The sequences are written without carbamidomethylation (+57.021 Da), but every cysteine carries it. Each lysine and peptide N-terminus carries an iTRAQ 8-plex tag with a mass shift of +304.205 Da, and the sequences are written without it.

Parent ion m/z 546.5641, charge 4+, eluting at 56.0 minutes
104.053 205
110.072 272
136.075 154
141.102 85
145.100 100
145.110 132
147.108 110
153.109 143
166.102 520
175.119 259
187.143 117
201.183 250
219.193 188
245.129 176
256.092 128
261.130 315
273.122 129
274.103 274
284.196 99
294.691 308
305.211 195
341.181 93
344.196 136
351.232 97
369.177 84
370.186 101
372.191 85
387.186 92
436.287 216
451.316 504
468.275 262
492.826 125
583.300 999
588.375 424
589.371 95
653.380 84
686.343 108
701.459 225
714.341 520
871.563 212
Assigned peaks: b2 (583.300) | b3 (714.341) | y1 (451.316) | y2 (588.375) | y2^2 (294.691) | internal GDT (274.103) | H immonium (110.072) | b1 (468.275) | y3 (701.459) | y5^2 (436.287) | y5 (871.563) | M immonium (104.053) | cleaved tag (305.211) | Y immonium (136.075) | internal GDT-18 (256.092) | y6^2 (492.826) | a3 (686.343) | internal LIG (284.196) | y3^2 (351.232) | internal GDTL (387.186)
Rank 1: YN(+0.98)MVGDTLIGIIHK, 60% / YN(+0.98)MVGDTLLGIIHK, 35%
Mass alone cannot separate the I and L versions.
Measured neutral mass: 2182.227 Da

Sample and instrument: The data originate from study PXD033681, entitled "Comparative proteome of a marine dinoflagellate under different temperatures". Species: Prorocentrum donghaiense. Conditions of this sample: material: cells; medium: K medium in filtered seawater (30 psu); itraq mix: 19, 22, 25 and 28 °C, two biological replicates each. The protease used was trypsin. Measured on Q Exactive (HCD).